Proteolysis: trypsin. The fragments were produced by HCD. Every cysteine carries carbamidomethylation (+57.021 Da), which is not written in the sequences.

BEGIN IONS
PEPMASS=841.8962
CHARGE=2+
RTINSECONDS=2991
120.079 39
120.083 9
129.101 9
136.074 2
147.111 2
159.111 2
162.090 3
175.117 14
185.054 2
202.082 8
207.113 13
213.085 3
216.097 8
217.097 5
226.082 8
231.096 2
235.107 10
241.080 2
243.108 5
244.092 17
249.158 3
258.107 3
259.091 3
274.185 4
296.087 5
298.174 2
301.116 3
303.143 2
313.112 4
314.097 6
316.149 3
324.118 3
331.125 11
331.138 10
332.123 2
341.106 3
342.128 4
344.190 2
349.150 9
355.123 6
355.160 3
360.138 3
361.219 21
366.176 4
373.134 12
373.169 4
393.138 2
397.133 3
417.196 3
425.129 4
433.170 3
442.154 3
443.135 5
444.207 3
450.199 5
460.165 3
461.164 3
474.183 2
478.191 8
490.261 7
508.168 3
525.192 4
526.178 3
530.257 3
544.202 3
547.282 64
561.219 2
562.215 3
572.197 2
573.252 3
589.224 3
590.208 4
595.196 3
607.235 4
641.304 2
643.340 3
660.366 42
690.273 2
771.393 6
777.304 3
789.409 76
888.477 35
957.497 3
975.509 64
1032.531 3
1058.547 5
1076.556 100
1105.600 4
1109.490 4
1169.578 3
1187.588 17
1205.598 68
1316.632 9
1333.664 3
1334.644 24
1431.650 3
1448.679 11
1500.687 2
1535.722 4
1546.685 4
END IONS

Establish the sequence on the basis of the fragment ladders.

The precursor sits at m/z 841.8962 with charge 2+, so the neutral mass is 1681.778 Da.

The y ions, taken from the C-terminus, build up from water plus a proton (19.018):
y1 175.117: +156.099 = R
y2 274.185: +99.068 = V
y3 361.219: +87.034 = S
y4 490.261: +129.042 = E
y5 547.282: +57.021 = G
y6 660.366: +113.084 = L/I
y7 789.409: +129.043 = E
y8 888.477: +99.068 = V
y9 975.509: +87.032 = S
y10 1076.556: +101.047 = T
y11 1205.598: +129.042 = E
y12 1334.644: +129.046 = a gap consistent with E
y13 1448.679: +114.035 = N
y14 1535.722: +87.043 = S
Difference between MH+ and the last y ion: 147.06 = F

b ladder from the N-terminus, baseline proton = 1.007:
b2 235.107: +234.100 = possibly A + Y, or F + S, or H + P (order not shown)
b3 349.150: +114.043 = N
b4 478.191: +129.041 = a gap consistent with E
b5 607.235: +129.044 = E

Putting the steps together: FSN(129.041 Da)ETSVELGESVR. This is not a full sequence. I and L are not distinguished.

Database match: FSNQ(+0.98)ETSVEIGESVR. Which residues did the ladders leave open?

Q(+0.98) weighs 129.043, for the gap of 129.041.
Total: 1681.780 Da calculated, 1681.778 Da from the precursor.

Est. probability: 99%
Peak annotations: 120.08 = F immonium; 175.12 = y1; 202.08 = int SN; 207.11 = a2; 213.09 = int ET-H2O; 216.10 = int NQ(+0.98)-CO; 217.10 = b2-H2O; 231.10 = int ET; 235.11 = b2; 241.08 = int Q(+0.98)E-H2O; 244.09 = int NQ(+0.98); 259.09 = int Q(+0.98)E; 274.19 = y2; 313.11 = int SNQ(+0.98)-H2O; 316.15 = int SVE; 331.13 = int SNQ(+0.98); 331.14 = b3-H2O; 332.12 = b3-NH3; 342.13 = int Q(+0.98)ET-H2O; 344.19 = y3-NH3; 349.15 = b3; 355.12 = int NQ(+0.98)E-H2O; 360.14 = int Q(+0.98)ET; 361.22 = y3; 373.13 = int NQ(+0.98)E; 373.17 = int GESV; 417.20 = int ETSV; 450.20 = a4; 460.17 = int SNQ(+0.98)E; 461.16 = b4-NH3; 474.18 = int NQ(+0.98)ET; 478.19 = b4; 490.26 = y4; 530.26 = y5-NH3; 547.28 = y5; 589.22 = b5-H2O; 590.21 = b5-NH3; 607.24 = b5; 643.34 = y6-NH3; 660.37 = y6; 690.27 = b6-H2O; 771.39 = y7-H2O; 777.30 = b7-H2O; 789.41 = y7; 888.48 = y8; 957.50 = y9-H2O; 975.51 = y9; 1058.55 = y10-H2O; 1076.56 = y10; 1187.59 = y11-H2O; 1205.60 = y11; 1316.63 = y12-H2O; 1334.64 = y12; 1431.65 = y13-NH3; 1448.68 = y13; 1535.72 = y14